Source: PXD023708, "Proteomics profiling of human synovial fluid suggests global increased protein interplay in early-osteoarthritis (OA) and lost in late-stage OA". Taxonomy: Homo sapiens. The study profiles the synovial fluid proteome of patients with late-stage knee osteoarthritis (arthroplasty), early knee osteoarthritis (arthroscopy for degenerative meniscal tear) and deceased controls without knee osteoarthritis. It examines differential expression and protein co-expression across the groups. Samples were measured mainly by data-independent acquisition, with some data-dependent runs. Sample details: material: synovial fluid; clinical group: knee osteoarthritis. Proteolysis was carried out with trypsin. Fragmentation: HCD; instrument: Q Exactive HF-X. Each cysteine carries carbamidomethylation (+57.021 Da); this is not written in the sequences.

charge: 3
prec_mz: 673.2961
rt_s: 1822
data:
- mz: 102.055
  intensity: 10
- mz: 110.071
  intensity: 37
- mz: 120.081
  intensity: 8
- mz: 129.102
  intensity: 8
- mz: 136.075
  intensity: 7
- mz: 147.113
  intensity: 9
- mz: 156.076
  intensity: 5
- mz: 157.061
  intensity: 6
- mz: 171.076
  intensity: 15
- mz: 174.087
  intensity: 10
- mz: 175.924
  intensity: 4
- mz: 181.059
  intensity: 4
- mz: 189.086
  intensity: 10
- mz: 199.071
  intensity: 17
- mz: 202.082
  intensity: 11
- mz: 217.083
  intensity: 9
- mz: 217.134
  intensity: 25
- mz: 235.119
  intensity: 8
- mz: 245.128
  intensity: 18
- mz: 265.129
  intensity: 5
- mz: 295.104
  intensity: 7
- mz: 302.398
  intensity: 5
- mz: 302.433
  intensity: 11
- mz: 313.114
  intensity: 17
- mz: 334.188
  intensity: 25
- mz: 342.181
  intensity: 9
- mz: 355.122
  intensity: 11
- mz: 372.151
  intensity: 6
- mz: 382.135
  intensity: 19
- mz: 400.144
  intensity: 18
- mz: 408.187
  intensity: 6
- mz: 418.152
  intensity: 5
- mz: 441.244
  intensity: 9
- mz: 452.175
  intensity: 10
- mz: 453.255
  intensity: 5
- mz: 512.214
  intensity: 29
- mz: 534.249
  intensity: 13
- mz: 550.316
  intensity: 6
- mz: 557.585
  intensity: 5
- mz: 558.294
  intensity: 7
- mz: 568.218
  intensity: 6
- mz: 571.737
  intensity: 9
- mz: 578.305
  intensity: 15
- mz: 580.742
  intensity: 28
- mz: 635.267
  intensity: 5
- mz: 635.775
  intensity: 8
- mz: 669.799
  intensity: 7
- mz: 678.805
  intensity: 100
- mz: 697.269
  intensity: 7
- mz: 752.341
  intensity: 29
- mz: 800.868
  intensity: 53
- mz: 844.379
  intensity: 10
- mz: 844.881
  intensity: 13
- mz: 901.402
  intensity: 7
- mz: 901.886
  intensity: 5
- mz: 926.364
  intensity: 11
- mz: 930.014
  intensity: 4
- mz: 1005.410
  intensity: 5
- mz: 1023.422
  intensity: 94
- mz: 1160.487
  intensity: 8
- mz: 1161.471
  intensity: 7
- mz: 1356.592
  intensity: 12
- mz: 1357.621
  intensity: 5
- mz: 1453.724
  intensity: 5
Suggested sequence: ESNSPFPVHPGTAECCTK
Posterior probability: 0.99
Could also be: n/a
Modified residues: only the fixed ones; Theoretical neutral mass: 2016.8670 Da; Backbone bonds with an ion: 12 of 17; Protein match: Vitamin D-binding protein (GC, P02774); Position in protein: 97-114; Measured neutral mass: 2016.866 Da
Annotation: a1 = 102.055, immonium H = 110.071, immonium F = 120.081, y1-H2O = 129.102, y1 = 147.113, internal-SN-CO = 174.087, a2 = 189.086, b2-H2O = 199.071, internal-SN = 202.082, b2 = 217.083, internal-PF-CO = 217.134, internal-HP = 235.119, internal-PF = 245.128, b3-H2O = 313.114, internal-PVH = 334.188, internal-PFP = 342.181, b4-H2O = 400.144, y3 = 408.187, b4 = 418.152, y9++ = 512.214, y4 = 568.218, y10-H2O++ = 571.737, internal-PFPVH = 578.305, y10++ = 580.742, y12-H2O++ = 669.799, y12++ = 678.805, y5 = 697.269, y13++ = 752.341, y14++ = 800.868, y15++ = 844.379, y15++ M+1 = 844.881, y16++ = 901.402, y8 = 926.364, y9-H2O = 1005.410, y9 = 1023.422, y10 = 1160.487, y12 = 1356.592